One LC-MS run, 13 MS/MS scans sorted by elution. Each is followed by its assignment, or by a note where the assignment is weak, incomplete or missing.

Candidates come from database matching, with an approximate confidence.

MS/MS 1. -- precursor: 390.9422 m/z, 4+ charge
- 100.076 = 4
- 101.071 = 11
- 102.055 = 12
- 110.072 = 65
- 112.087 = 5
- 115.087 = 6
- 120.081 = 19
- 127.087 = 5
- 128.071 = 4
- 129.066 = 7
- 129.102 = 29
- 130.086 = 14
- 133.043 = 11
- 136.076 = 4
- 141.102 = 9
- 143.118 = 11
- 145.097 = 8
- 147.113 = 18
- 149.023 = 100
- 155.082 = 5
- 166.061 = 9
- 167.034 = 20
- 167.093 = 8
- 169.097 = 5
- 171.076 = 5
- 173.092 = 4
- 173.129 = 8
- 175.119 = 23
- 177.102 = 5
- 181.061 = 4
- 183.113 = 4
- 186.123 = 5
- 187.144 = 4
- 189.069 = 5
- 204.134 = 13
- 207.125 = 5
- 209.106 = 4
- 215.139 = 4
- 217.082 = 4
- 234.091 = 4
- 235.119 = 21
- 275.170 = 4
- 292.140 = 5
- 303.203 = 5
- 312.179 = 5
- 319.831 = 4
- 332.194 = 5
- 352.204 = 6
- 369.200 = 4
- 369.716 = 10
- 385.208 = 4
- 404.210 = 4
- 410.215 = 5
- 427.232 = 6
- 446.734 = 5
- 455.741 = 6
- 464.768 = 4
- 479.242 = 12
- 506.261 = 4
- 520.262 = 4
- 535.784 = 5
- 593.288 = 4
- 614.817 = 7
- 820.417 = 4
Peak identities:
y(1) 175.119
y(2) 369.200
y(3) 506.261
y(4) 593.288
y(6) 820.417
y(7)^2 479.242
y(7)^3 319.831
y(8)^2 535.784
y(10)^2 614.817
y(10)^3 410.215
a(1) 133.043
a(2) 234.091
H immonium 110.072
R-NH3 immonium 112.087
Call: C(cam)TAGTLHNLSHH(cam)R, tentative; or C(cam)TAGTLHNLSH(cam)HR, doubtful
Measured neutral mass: 1559.740 Da

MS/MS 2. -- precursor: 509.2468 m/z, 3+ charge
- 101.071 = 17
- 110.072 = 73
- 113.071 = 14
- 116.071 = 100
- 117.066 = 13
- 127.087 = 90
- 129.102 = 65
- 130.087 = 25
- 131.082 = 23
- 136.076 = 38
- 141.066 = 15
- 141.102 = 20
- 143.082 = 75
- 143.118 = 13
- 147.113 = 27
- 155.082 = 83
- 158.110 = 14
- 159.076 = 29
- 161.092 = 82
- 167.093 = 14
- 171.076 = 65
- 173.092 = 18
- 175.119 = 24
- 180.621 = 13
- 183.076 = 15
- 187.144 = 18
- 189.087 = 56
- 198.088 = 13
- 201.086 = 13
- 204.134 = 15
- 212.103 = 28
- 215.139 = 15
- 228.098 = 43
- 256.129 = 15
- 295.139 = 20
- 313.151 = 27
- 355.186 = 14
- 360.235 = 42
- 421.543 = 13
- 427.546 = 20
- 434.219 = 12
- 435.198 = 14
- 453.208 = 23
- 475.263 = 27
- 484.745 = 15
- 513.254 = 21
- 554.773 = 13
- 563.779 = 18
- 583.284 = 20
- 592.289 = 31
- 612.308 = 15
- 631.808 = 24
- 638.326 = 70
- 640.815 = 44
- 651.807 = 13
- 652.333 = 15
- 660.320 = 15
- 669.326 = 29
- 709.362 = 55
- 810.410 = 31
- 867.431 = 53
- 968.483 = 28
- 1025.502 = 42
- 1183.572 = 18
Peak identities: no ion series assigned
Call: none found
Measured neutral mass: 1524.719 Da

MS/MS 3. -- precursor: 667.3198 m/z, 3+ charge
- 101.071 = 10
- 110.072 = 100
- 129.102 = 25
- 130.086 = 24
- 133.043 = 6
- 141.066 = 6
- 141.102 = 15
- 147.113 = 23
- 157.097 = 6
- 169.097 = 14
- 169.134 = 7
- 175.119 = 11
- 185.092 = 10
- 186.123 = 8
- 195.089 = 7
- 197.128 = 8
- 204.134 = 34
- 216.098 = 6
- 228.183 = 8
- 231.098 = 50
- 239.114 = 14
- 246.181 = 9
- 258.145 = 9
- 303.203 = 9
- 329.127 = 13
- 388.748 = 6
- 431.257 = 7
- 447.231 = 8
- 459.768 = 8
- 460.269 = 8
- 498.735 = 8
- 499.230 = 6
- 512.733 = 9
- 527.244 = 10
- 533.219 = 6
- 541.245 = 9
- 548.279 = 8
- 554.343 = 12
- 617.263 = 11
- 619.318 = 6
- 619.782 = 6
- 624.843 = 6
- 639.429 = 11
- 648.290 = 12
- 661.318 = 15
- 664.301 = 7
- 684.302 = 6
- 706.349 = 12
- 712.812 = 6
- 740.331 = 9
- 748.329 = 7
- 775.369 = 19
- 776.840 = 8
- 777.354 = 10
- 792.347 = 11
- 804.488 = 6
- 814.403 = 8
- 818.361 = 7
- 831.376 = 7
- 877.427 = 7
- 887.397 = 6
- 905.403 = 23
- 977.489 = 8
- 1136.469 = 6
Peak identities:
y(1) 147.113
y(2) 246.181
y(7) 877.427
b(2) 239.114
b(6) 740.331
b(7) 887.397
b(8)^2 512.733
b(10)^2 619.782
b(11)^2 712.812
b(12)^2 776.840
y(1)-H2O 129.102
y(1)-NH3 130.086
y(9)-H2O^2 548.279
b(13)-H2O^2 818.361
precursor-H2O^3 661.318
int(DFHV) 499.230
Q immonium 101.071
H immonium 110.072
Call: HTTERDFHVDE(cam)QTTVK, doubtful; or HTTERDFHVD(cam)EQTTVK, doubtful
Measured neutral mass: 1998.938 Da

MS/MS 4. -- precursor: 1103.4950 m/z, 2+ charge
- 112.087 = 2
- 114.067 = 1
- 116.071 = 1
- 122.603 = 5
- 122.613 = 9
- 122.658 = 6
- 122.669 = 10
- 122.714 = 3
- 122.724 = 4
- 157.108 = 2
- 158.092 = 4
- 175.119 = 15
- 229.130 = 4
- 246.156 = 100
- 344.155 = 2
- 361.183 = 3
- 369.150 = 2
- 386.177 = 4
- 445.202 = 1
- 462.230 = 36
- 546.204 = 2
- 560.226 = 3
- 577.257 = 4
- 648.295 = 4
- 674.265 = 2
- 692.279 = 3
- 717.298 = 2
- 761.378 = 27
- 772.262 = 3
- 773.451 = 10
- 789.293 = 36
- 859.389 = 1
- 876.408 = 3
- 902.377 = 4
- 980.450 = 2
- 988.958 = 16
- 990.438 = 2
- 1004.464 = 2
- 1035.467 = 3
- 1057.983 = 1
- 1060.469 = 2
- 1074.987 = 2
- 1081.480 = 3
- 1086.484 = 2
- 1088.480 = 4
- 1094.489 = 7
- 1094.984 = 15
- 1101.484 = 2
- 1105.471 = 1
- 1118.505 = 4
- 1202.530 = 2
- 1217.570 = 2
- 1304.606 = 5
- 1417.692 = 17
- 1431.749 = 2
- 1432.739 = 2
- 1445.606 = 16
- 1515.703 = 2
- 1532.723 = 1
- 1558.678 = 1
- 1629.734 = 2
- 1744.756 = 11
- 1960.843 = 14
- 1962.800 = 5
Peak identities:
y(1) 175.119
y(2) 246.156
y(3) 361.183
y(4) 462.230
y(5) 577.257
y(6) 648.295
y(7) 761.378
y(8) 876.408
y(9) 1004.464
y(10) 1118.505
y(11) 1217.570
y(12) 1304.606
y(13) 1417.692
y(14) 1532.723
y(17)^2 988.958
b(3) 386.177
b(4) 546.204
b(5) 674.265
b(6) 789.293
b(7) 902.377
b(9) 1088.480
b(10) 1202.530
b(12) 1445.606
b(13) 1558.678
b(14) 1629.734
b(15) 1744.756
b(17) 1960.843
y(1)-H2O 157.108
y(1)-NH3 158.092
y(2)-NH3 229.130
y(3)-NH3 344.155
y(4)-NH3 445.202
y(5)-NH3 560.226
y(10)-NH3 1101.484
y(14)-NH3 1515.703
y(17)-NH3^2 980.450
b(3)-NH3 369.150
b(6)-NH3 772.262
precursor-H2O^2 1094.489
precursor-NH3^2 1094.984
R-NH3 immonium 112.087
Call: (cam)-GDRC(cam)QDLSVNQDLADTDAR, tentative; or GD(cam)RC(cam)QDLSVNQDLADTDAR, doubtful
Measured neutral mass: 2204.975 Da

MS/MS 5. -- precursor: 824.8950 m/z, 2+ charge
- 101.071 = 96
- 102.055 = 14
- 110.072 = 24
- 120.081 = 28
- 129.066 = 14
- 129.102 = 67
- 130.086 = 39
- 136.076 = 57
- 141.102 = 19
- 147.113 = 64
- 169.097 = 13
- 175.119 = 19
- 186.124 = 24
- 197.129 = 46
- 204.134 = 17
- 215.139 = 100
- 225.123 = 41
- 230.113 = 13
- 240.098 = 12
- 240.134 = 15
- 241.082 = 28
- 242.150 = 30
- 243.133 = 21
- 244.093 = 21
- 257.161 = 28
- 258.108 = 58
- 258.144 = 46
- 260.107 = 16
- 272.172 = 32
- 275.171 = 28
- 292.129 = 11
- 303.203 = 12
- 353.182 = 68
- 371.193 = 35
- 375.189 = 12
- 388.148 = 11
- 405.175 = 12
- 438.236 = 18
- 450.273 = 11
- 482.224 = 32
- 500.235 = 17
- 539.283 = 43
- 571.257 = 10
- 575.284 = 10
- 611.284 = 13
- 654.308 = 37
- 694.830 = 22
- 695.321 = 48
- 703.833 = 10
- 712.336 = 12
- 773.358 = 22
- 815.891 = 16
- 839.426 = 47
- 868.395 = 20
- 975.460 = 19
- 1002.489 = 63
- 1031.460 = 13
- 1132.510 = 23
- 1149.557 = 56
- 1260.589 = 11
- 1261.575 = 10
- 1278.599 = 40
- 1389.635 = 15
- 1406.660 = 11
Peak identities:
y(1) 147.113
y(2) 275.171
y(3) 438.236
y(4) 539.283
y(5) 654.308
y(6) 839.426
y(7) 1002.489
y(8) 1149.557
y(8)^2 575.284
y(9) 1278.599
y(10) 1406.660
y(10)^2 703.833
b(2) 243.133
b(3) 371.193
b(4) 500.235
y(1)-H2O 129.102
y(1)-NH3 130.086
y(2)-H2O 257.161
y(2)-NH3 258.144
y(9)-H2O 1260.589
y(9)-NH3 1261.575
y(10)-NH3 1389.635
y(10)-H2O^2 694.830
y(10)-NH3^2 695.321
b(2)-H2O 225.123
b(3)-H2O 353.182
b(4)-H2O 482.224
a(1) 102.055
a(2) 215.139
precursor-H2O^2 815.891
int(QE-CO) 230.113
int(QE-H2O) 240.098
int(LQ) 242.150
int(QE) 258.108
int(YQ) 292.129
int(QEF) 405.175
int(FYK(cam)D) 611.284
Q immonium 101.071
F immonium 120.081
Y immonium 136.076
Call: ELQEFYK(cam)DTYQK, leaning
Measured neutral mass: 1647.775 Da

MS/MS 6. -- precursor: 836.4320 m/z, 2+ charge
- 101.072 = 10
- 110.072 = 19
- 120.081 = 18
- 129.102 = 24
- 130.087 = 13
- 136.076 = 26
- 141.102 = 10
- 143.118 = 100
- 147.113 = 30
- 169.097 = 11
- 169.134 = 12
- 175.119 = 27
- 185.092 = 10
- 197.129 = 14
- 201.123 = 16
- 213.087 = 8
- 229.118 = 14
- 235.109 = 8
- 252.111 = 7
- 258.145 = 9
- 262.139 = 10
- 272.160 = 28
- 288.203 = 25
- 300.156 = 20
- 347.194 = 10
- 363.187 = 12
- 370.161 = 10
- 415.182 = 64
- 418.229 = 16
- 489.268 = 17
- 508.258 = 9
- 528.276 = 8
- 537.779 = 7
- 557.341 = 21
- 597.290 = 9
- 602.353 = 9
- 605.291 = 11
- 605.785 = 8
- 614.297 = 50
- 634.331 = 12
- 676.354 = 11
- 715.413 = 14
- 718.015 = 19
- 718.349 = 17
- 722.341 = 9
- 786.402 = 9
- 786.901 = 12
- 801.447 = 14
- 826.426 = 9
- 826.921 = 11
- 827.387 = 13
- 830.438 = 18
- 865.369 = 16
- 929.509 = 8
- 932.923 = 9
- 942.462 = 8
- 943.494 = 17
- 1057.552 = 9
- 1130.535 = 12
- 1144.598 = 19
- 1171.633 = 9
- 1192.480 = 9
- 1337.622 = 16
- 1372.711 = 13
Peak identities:
y(1) 147.113
y(3) 347.194
y(4) 418.229
y(5) 489.268
y(6) 602.353
y(8) 801.447
y(9) 929.509
y(11) 1144.598
y(13) 1372.711
b(2) 300.156
b(3) 415.182
b(8) 942.462
y(1)-H2O 129.102
y(1)-NH3 130.087
y(2)-H2O 258.145
b(5)-H2O 597.290
a(1) 143.118
a(2) 272.160
Q immonium 101.072
Call: (cam)-IEDLSQQAQLAAAEK, tentative; or IE(cam)DLSQQAQLAAAEK, doubtful
Measured neutral mass: 1670.849 Da

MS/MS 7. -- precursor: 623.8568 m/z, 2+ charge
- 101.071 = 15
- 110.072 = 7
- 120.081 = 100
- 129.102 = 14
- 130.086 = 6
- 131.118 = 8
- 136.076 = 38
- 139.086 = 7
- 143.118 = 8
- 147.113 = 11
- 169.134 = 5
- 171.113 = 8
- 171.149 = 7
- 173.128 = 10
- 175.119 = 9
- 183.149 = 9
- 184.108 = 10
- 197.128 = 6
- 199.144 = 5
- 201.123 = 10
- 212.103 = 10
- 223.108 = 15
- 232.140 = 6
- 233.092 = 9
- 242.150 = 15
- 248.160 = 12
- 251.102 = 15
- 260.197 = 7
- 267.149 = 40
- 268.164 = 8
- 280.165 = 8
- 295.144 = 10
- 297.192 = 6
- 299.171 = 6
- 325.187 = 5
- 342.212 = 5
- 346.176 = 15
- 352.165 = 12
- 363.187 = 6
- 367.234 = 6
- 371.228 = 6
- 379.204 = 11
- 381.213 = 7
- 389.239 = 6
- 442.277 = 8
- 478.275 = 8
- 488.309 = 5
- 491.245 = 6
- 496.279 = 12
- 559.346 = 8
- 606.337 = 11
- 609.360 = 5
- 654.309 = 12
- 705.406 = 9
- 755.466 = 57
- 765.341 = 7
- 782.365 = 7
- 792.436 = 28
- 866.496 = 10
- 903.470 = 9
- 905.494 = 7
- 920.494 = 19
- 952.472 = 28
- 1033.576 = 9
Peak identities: no ion series assigned
Call: no peptide assigned
Measured neutral mass: 1245.699 Da

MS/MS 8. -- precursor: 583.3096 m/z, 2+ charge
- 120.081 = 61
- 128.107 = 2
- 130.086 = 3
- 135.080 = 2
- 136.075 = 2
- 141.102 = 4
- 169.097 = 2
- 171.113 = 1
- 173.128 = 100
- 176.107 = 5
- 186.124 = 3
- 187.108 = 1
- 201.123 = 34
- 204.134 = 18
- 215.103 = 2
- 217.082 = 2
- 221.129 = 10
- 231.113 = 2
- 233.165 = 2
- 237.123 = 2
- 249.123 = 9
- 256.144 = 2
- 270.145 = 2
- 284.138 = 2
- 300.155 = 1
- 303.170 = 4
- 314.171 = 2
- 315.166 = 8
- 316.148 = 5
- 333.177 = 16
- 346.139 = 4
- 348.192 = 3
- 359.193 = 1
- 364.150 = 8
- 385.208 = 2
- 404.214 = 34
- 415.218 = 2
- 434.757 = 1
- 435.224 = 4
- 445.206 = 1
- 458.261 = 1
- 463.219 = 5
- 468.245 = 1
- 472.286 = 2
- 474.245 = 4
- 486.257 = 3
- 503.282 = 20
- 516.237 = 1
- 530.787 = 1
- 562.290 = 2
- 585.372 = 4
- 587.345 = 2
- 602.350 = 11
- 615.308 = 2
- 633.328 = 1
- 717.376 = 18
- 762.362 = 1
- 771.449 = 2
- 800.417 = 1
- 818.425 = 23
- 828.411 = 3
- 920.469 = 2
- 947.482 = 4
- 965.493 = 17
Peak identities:
y(1) 204.134
y(2) 333.177
y(3) 404.214
y(4) 503.282
y(5) 602.350
y(6) 717.376
y(6)^2 359.193
y(7) 818.425
y(8) 965.493
b(2) 201.123
b(3) 348.192
y(1)-H2O 186.124
y(1)-NH3 187.108
y(2)-H2O 315.166
y(2)-NH3 316.148
y(4)-NH3 486.257
y(7)-H2O 800.417
y(8)-H2O 947.482
y(8)-H2O^2 474.245
y(9)-H2O^2 530.787
a(2) 173.128
int(VA) 171.113
int(DV) 215.103
int(TD) 217.082
int(FT-CO) 221.129
int(FT-H2O) 231.113
int(FT) 249.123
int(VAE) 300.155
int(DVV) 314.171
int(FTD-H2O) 346.139
int(FTD) 364.150
int(DVVA) 385.208
int(TDVV) 415.218
int(FTDV) 463.219
F immonium 120.081
Call: SLFTDVVAEK(cam), leaning
Measured neutral mass: 1164.605 Da

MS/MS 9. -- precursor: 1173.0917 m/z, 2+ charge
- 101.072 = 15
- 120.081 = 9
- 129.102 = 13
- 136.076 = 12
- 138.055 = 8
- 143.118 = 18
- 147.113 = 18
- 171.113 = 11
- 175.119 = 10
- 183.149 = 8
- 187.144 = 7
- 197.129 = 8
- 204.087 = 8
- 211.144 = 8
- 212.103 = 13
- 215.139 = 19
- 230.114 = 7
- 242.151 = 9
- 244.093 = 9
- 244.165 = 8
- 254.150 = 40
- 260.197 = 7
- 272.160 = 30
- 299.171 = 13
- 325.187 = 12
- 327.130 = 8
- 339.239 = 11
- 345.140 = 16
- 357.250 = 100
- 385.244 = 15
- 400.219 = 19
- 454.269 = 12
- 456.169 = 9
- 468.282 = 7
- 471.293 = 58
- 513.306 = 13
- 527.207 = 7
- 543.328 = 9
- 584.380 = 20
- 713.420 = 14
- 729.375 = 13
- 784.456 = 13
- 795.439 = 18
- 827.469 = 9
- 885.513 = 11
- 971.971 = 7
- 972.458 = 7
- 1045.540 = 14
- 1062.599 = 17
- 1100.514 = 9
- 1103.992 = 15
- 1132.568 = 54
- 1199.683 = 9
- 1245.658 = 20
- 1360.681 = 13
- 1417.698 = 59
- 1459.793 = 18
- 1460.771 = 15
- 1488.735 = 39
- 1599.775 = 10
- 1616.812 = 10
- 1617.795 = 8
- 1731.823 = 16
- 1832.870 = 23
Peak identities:
y(1) 147.113
y(2) 260.197
y(3) 357.250
y(4) 471.293
y(5) 584.380
y(6) 713.420
y(7) 784.456
y(8) 885.513
y(9) 1045.540
y(10) 1132.568
y(11) 1245.658
y(12) 1360.681
y(13) 1417.698
y(14) 1488.735
y(16) 1731.823
y(17) 1832.870
b(2) 215.139
b(3) 272.160
b(4) 385.244
b(5) 513.306
b(7) 729.375
b(11) 1100.514
y(1)-H2O 129.102
y(3)-H2O 339.239
y(4)-NH3 454.269
y(15)-NH3 1599.775
y(18)-H2O^2 971.971
y(18)-NH3^2 972.458
b(2)-H2O 197.129
b(3)-H2O 254.150
a(2) 187.144
a(3) 244.165
int(GI-CO) 143.118
int(GI) 171.113
int(PL-CO) 183.149
int(PL) 211.144
int(NP) 212.103
int(QT) 230.114
int(IQ) 242.151
int(DQ) 244.093
int(GIQ) 299.171
int(INP) 325.187
int(QTD-H2O) 327.130
int(QTD) 345.140
int(TGIQ) 400.219
Q immonium 101.072
Call: LTGIQTDQAGDISC(cam)TAEINPLK, confident
Protein: Integrin alpha-2 (Itga2, Q62469)
Measured neutral mass: 2344.169 Da
Peptide ends: one end was not made by the enzyme
Order not shown by the fragments: L1-T2

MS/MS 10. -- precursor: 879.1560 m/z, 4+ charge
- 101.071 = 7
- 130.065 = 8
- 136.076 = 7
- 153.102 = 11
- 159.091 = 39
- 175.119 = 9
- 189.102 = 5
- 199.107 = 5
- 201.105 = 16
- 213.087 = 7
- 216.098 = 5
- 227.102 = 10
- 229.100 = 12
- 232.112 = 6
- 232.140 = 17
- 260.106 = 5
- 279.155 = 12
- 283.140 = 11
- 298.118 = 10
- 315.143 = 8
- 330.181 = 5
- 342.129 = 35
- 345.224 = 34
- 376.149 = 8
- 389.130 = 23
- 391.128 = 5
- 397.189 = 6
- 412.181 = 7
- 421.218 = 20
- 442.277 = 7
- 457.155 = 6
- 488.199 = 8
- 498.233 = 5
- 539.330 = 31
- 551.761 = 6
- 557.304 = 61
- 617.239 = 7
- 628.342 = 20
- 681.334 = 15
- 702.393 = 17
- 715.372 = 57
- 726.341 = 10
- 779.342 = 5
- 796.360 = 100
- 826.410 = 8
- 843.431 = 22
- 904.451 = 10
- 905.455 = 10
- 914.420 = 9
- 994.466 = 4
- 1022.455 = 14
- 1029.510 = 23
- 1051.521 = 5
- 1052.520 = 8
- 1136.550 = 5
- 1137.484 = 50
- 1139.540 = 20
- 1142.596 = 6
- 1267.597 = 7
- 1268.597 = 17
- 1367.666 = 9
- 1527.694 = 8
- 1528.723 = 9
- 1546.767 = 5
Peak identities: no ion series assigned
Call: no peptide assigned
Measured neutral mass: 3512.595 Da

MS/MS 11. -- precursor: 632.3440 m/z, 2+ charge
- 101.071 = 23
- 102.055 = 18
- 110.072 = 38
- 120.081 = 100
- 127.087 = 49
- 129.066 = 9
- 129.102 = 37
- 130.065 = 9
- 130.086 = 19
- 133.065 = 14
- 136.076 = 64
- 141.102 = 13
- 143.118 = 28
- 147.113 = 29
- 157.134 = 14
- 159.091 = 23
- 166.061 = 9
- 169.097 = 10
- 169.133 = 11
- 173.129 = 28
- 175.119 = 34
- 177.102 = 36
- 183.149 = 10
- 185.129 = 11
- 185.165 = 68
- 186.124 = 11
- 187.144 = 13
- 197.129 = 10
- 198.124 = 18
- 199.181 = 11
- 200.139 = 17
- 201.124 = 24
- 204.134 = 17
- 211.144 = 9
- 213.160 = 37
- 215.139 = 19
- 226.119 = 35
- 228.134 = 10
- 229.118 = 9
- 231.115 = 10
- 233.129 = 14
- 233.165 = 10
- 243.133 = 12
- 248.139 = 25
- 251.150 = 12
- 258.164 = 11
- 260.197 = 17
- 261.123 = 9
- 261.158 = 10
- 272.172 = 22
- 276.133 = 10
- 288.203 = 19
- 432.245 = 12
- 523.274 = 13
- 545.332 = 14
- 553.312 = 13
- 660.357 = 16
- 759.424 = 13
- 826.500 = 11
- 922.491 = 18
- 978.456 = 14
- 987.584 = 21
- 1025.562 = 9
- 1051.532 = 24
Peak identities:
y(1) 147.113
y(2) 260.197
y(4) 432.245
y(5) 545.332
y(6) 660.357
y(7) 759.424
y(8) 922.491
y(9) 1051.532
b(2) 213.160
y(1)-H2O 129.102
y(1)-NH3 130.086
a(2) 185.165
E immonium 102.055
Y immonium 136.076
Call: VLEYVDLGDLK, confident
Measured neutral mass: 1262.673 Da
Peptide ends: one end was not made by the enzyme
Order not shown by the fragments: V1-L2, G8-D9

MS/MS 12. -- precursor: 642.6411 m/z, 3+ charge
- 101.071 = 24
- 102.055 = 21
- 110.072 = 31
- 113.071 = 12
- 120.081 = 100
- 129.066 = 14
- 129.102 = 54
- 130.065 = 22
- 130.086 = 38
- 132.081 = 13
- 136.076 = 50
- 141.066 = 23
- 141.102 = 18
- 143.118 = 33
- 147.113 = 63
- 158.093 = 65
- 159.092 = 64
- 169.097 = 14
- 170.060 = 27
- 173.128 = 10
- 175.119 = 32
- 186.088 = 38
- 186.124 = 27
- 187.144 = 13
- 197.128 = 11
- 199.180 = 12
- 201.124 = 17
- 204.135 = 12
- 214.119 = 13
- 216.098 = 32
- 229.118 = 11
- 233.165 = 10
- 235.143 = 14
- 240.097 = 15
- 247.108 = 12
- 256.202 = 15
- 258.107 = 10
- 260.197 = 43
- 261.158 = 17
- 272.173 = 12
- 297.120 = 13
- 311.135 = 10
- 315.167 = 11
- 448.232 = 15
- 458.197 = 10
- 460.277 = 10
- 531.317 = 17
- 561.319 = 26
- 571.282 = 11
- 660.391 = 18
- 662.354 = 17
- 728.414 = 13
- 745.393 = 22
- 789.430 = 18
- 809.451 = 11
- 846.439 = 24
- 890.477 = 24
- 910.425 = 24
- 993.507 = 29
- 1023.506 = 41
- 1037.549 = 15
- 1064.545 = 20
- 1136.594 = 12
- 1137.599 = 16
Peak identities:
y(1) 175.119
y(3) 448.232
y(4) 561.319
y(5) 660.391
y(6) 789.430
y(7) 890.477
y(8) 1037.549
y(1)-NH3 158.093
E immonium 102.055
F immonium 120.081
W immonium 159.092
Call: (cam)-WGTDEDKFTEVLC(cam)LR, tentative; or WGTDEDK(cam)FTEVLC(cam)LR, doubtful; or WGTDE(cam)DKFTEVLC(cam)LR, doubtful; or WGTDED(cam)KFTEVLC(cam)LR, doubtful
Measured neutral mass: 1924.901 Da

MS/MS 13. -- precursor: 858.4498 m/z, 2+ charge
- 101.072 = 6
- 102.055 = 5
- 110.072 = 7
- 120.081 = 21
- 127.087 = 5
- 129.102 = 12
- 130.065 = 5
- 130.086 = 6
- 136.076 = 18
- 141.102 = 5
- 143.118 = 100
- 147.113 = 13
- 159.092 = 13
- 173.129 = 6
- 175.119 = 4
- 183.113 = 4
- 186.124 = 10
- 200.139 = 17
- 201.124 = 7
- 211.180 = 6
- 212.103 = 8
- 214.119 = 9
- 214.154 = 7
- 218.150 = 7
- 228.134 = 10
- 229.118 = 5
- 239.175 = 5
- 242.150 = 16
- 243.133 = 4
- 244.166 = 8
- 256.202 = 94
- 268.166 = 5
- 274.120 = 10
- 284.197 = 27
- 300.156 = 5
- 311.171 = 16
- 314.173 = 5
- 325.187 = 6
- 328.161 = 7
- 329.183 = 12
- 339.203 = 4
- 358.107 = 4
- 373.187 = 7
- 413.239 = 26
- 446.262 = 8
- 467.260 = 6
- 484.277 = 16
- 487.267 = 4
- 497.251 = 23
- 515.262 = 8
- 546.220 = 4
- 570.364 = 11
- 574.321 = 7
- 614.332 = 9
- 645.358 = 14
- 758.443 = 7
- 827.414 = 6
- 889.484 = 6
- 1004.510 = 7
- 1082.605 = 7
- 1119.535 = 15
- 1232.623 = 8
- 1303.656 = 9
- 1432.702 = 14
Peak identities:
y(1) 147.113
y(2) 218.150
y(4) 446.262
y(5) 574.321
y(6) 645.358
y(7) 758.443
y(8) 889.484
y(9) 1004.510
y(10) 1119.535
y(11) 1232.623
y(12) 1303.656
y(13) 1432.702
b(2) 284.197
b(3) 413.239
b(4) 484.277
b(7) 827.414
y(1)-H2O 129.102
y(1)-NH3 130.086
y(2)-H2O 200.139
y(2)-NH3 201.124
a(1) 143.118
a(2) 256.202
int(LD) 229.118
int(LE) 243.133
int(ALD) 300.156
int(LEA) 314.173
Q immonium 101.072
E immonium 102.055
Call: (cam)-LLEALDDMLAQDIAK, leaning
Measured neutral mass: 1714.885 Da

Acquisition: Species listed for the study: Homo sapiens and Mus musculus. Digest: trypsin. The method of fragmentation was HCD.